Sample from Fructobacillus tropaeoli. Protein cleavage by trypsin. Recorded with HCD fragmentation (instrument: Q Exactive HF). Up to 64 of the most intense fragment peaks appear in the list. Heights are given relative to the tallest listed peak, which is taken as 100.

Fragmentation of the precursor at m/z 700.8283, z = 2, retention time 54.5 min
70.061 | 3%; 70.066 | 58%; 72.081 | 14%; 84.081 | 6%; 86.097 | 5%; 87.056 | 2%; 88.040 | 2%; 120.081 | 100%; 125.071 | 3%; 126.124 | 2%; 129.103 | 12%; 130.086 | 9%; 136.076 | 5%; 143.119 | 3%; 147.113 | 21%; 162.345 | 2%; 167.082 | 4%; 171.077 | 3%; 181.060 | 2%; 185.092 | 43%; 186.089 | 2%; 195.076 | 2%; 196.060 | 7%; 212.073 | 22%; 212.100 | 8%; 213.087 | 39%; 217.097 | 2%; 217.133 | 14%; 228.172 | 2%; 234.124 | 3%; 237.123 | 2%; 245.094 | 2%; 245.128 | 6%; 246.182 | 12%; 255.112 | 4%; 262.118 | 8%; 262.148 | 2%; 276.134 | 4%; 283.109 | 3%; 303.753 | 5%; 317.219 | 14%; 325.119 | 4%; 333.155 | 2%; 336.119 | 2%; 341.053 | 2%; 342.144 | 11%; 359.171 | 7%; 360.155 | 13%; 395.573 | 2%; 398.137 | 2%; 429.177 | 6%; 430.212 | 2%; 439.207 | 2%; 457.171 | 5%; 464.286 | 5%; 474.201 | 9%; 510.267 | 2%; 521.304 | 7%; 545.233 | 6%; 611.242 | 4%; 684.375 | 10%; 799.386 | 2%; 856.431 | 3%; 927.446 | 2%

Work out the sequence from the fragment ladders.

With m/z 700.8283 and charge 2+, the precursor has a neutral mass of 1399.642 Da.

From a start of water plus a proton (19.018), the y ions read from the C-terminal end:
y1 147.113: +128.095 = K
y2 246.182: +99.069 = V
y3 317.219: +71.037 = A
y4 464.286: +147.067 = F
y5 521.304: +57.018 = G
y6 684.375: +163.071 = Y
y7 799.386: +115.011 = D
y(n) 927.446: +128.060 = a gap that fits Q, or A + G (order open)
Subtracting the last y ion from MH+: 473.20 = a gap, left open

b ladder, read from the N-terminal end, beginning with a proton (1.007):
b2 213.087: +212.080 = a gap that fits D + P (order open)
b3 360.155: +147.068 = F
b4 474.201: +114.046 = N
b5 545.233: +71.032 = A

b 545.233 plus y 799.386 differs from the neutral mass plus two protons by 57.04 = G

Sequence with mass gaps: {212.080}FNAGDYGFAVK.

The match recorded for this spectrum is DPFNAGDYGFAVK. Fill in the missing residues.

212.080 Da is DP, whose residues add up to 212.080.
Calculated mass 1399.641 Da; observed 1399.642 Da.

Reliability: 99%
Explained peaks: {"imm. P": 70.066, "imm. V": 72.081, "imm. K-NH3": 84.081, "imm. N": 87.056, "a1": 88.040, "imm. F": 120.081, "y1-H2O": 129.103, "y1-NH3": 130.086, "imm. Y": 136.076, "y1": 147.113, "a2": 185.092, "internal NA": 186.089, "b2-H2O": 195.076, "b2": 213.087, "internal PF-CO": 217.133, "y2-H2O": 228.172, "internal FN-CO": 234.124, "internal PF": 245.128, "y2": 246.182, "internal FN": 262.118, "internal GFA": 276.134, "y3": 317.219, "internal FNA": 333.155, "internal GDY": 336.119, "b3-H2O": 342.144, "internal PFN": 359.171, "b3": 360.155, "internal PFNA": 430.212, "b4-NH3": 457.171, "y4": 464.286, "b4": 474.201, "y5": 521.304, "b5": 545.233, "y6": 684.375, "y7": 799.386, "y8": 856.431, "y9": 927.446}